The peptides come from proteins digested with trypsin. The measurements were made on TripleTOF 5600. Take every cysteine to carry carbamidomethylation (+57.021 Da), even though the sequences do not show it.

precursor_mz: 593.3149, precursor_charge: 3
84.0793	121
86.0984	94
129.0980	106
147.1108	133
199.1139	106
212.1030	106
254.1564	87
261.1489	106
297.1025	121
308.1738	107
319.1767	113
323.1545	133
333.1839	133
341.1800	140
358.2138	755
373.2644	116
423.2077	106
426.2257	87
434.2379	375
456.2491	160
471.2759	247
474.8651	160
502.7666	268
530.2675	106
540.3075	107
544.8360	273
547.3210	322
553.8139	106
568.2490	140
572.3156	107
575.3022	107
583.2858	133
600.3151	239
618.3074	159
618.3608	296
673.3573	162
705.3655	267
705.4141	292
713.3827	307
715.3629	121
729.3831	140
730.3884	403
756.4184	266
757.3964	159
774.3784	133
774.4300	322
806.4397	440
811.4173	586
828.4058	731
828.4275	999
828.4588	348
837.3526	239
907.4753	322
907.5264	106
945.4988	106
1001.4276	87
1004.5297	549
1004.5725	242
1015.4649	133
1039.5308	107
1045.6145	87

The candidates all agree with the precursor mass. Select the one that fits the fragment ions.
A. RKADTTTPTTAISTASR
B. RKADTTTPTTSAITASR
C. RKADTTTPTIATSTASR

The peptide is RKADTTTPTTSAITASR (B). The b and y ions that match come to 10 for A, 12 for B and 10 for C.

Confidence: 99%
Fragment assignments: y3 (333.18); y4 (434.24); y5 (547.32); y6 (618.36); y8 (806.44); y9 (907.48); y10 (1004.53); y10^2+ (502.77); y16^2+ (811.42); b4 (471.28); b5 (572.32); b6 (673.36); b7-NH3 (757.40); imm. K-NH3 (84.08); imm. L/I (86.10)